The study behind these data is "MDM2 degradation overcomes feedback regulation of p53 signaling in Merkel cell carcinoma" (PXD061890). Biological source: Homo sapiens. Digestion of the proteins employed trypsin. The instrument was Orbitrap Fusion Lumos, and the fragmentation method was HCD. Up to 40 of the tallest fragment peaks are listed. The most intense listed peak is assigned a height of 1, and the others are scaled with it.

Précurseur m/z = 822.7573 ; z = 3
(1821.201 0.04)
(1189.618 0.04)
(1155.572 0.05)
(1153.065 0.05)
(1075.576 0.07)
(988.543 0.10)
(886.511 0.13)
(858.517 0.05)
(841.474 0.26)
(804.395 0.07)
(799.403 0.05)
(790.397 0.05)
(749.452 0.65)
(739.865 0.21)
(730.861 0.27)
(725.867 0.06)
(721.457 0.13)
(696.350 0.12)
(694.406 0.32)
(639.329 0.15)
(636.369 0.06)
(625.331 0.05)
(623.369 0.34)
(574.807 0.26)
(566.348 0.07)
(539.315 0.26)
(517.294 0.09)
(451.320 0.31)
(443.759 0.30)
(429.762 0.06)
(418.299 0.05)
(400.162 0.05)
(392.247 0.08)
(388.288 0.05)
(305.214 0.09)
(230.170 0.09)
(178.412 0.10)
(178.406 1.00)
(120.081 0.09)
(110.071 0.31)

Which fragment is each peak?
b4 749.452, y3 623.369, y4 694.406, imm(H) 110.071, y1 451.320, b5²⁺ 443.759, b10-H2O²⁺ 730.861, b2 539.315, b7²⁺ 574.807, y5 841.474, b10²⁺ 739.865, b8²⁺ 639.329, b5 886.511, a4 721.457, b9²⁺ 696.350, y6 988.543, tag ion 305.214, b6²⁺ 517.294, imm(F) 120.081, b1 392.247, y2 566.348, y7 1075.576, b11-H2O²⁺ 804.395, b3 636.369, internal-HFD 400.162, a5 858.517, y8 1189.618

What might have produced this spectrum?
[+304.2071]-SFPLHFDENSFFAGDK[+304.2071] (prob. 99%)

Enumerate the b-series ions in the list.
b1, b2, b3, b4, b5, b6, b7, b8, b9 and b10.